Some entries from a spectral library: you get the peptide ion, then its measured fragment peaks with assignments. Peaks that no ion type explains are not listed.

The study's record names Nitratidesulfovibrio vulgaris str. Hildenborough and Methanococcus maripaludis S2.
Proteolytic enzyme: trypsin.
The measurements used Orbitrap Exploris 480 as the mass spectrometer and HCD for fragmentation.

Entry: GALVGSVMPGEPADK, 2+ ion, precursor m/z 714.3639
242.151 [100] "b3", 430.232 [95] "y4", 1087.512 [77] "y11", 844.390 [61] "y8", 129.103 [38] "y1-H2O"
943.454 [25] "y9", 1030.491 [18] "y10", 567.245 [15] "PGEPAD internal", 341.224 [15] "b4", 616.300 [14] "y6"
284.126 [14] "PGE internal", 697.375 [14] "b8-H2O", 566.333 [13] "b7-H2O", 1186.593 [13] "y12", 147.113 [12] "y1"
467.264 [10] "b6-H2O", 1069.499 [10] "y11-H2O", 398.242 [9] "b5", 695.344 [8] "y7-H2O", 244.129 [7] "y2-H2O"
262.142 [7] "y2", 452.214 [7] "PGEPA internal", 130.087 [6] "y1-NH3", 370.248 [5] "a5"
Assignment confidence: fairly confident

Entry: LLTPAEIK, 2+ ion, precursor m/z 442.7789
658.379 [100] "y6", 199.181 [80] "a2", 557.331 [74] "y5", 227.176 [44] "b2", 129.103 [23] "y1-H2O"
399.189 [22] "TPAE internal", 298.141 [19] "PAE internal", 771.463 [17] "y7", 147.113 [17] "y1", 279.170 [16] "y5++"
260.199 [15] "y2", 411.224 [12] "PAEI internal", 460.277 [11] "y4", 377.228 [10] "y7-H2O++", 607.344 [9] "b6-H2O"
328.225 [9] "b3", 753.451 [8] "y7-H2O", 320.688 [7] "y6-H2O++", 383.229 [7] "LTPA internal", 130.087 [6] "y1-NH3"
433.772 [6] "parent-H2O++", 640.372 [6] "y6-H2O", 329.694 [6] "y6++", 389.241 [6] "y3", 371.234 [4] "y3-H2O"
270.146 [3] "TPA internal"
Assignment confidence: confident